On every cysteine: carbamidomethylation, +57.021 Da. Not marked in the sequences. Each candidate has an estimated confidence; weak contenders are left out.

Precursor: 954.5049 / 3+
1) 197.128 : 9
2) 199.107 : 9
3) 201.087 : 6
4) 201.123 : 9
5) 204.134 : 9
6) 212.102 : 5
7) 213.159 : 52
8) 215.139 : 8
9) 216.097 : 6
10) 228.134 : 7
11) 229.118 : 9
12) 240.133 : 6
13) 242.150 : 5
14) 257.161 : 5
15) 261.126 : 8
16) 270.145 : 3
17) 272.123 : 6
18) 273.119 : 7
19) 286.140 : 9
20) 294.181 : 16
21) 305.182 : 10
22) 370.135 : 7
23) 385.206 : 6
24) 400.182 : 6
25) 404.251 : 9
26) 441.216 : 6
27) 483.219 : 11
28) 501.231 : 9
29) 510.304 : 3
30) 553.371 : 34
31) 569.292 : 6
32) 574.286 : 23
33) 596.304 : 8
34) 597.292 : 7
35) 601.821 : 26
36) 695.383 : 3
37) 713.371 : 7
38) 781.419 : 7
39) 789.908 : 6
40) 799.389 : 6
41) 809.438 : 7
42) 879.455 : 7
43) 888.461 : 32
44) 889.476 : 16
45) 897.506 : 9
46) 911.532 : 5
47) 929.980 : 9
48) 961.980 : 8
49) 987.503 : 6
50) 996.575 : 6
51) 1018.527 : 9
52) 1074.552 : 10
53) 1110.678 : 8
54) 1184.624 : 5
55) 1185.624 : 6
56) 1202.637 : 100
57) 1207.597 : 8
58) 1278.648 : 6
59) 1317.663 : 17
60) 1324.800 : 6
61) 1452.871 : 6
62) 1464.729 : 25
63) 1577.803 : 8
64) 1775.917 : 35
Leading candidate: LVLDGNTILM[Oxidation]PTIFDPSELRTDVTGK
Posterior probability: 90%
Mods: oxidation on M10
Molecular formula: C126H209N31O42S
Share of listed intensity explained: 64%
Cleavages seen: 11 of 25
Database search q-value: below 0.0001
Protein: Acetyl-coa carboxylase (ACC1, B7G7S4)
Residues: 713-738
Residues the ladder does not order: L1-V2, L3-I8, P11-T12, P16-D22, G25-K26
Fragment ions: 204.134 is y(2); 305.182 is y(3); 404.251 is y(4); 1202.637 is y(11); 601.821 is y(11)^2; 1317.663 is y(12); 1464.729 is y(13); 1577.803 is y(14); 1775.917 is y(16); 888.461 is y(16)^2; 961.980 is y(17)^2; 1018.527 is y(18)^2; 213.159 is b(2); 1184.624 is y(11)-H2O; 879.455 is y(16)-H2O^2; 929.980 is y(17)-CH4SO^2; 809.438 is b(8)-NH3; 197.128 is internal TI-H2O; 199.107 is internal PT; 201.123 is internal VT; 215.139 is internal TI; 216.097 is internal NT; 229.118 is internal LD; 261.126 is internal LM[Oxidation]; 273.119 is internal GNT; 286.140 is internal LDG; 385.206 is internal VLDG; 400.182 is internal LDGN; 574.286 is internal PTIFD; 1185.624 is y(11)-H2O isotope

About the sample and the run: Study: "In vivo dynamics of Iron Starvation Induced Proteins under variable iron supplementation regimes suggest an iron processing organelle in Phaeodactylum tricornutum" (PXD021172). The sample under study is from Phaeodactylum tricornutum. Sample details: material: cells. Digestion protease: trypsin. The spectra were recorded on Q Exactive Plus.